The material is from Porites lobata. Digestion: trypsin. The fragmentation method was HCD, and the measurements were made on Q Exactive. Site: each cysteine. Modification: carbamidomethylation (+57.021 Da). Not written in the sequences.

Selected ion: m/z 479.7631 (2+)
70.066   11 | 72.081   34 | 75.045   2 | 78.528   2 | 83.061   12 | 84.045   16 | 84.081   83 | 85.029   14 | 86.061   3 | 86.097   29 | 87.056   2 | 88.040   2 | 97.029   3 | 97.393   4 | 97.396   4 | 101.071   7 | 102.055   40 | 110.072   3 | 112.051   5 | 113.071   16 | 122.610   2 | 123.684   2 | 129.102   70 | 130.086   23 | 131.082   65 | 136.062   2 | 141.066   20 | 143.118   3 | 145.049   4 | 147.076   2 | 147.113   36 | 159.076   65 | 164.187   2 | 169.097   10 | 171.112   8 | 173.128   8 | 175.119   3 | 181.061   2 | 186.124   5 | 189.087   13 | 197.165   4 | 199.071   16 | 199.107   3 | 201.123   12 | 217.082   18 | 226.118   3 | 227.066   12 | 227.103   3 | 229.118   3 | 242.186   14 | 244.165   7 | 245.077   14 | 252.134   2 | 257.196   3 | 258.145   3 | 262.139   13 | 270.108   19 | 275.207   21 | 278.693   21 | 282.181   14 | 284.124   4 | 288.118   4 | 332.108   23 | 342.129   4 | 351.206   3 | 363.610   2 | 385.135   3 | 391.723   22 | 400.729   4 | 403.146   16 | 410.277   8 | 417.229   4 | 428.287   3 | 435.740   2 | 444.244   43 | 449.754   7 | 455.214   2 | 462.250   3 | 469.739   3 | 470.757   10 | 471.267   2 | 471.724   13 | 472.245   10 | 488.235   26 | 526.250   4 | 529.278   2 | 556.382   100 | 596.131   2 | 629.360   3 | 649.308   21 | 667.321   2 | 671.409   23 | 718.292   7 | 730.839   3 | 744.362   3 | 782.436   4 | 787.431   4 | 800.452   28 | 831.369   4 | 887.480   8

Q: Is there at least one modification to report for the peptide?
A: Modifications to report: none.

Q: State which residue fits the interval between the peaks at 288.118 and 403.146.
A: Difference 115.028, in line with aspartate (D) (residue mass 115.027).

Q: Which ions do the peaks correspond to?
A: 147.113 = y1, 275.207 = y2, 556.382 = y5, 278.693 = y5²⁺, 671.409 = y6, 800.452 = y7, 400.729 = y7²⁺, 887.480 = y8, 444.244 = y8²⁺, 159.076 = b2, 288.118 = b3, 403.146 = b4, 129.102 = y1-H2O, 130.086 = y1-NH3, 257.196 = y2-H2O, 782.436 = y7-H2O, 391.723 = y7-H2O²⁺, 141.066 = b2-H2O, 270.108 = b3-H2O, 385.135 = b4-H2O, 131.082 = a2, 470.757 = p-H2O²⁺, 169.097 = int PA, 189.087 = int SE-CO, 199.071 = int SE-H2O, 217.082 = int SE, 227.066 = int ED-H2O, 242.186 = int LK, 245.077 = int ED, 282.181 = int PAL, 284.124 = int DPA, 332.108 = int SED, 342.129 = int EDP, 410.277 = int PALK, 70.066 = imm P, 84.045 = imm E-H2O, 84.081 = imm K-NH3, 86.097 = imm L/I, 88.040 = imm D, 102.055 = imm E

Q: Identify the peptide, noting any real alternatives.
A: ASEDPALKK, 99%

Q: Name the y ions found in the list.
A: y1, y2, y5, y6, y7 and y8.

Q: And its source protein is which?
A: Glyceraldehyde-3-phosphate dehydrogenase (PLOB_00039799, A0ABN8N263), residues 315 to 323; number of other genes with the same peptide: 4.

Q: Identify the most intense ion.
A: That's y5 at m/z 556.382, in other words the last 5 residues (PALKK), charge 1+.

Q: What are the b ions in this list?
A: b2, b3 and b4.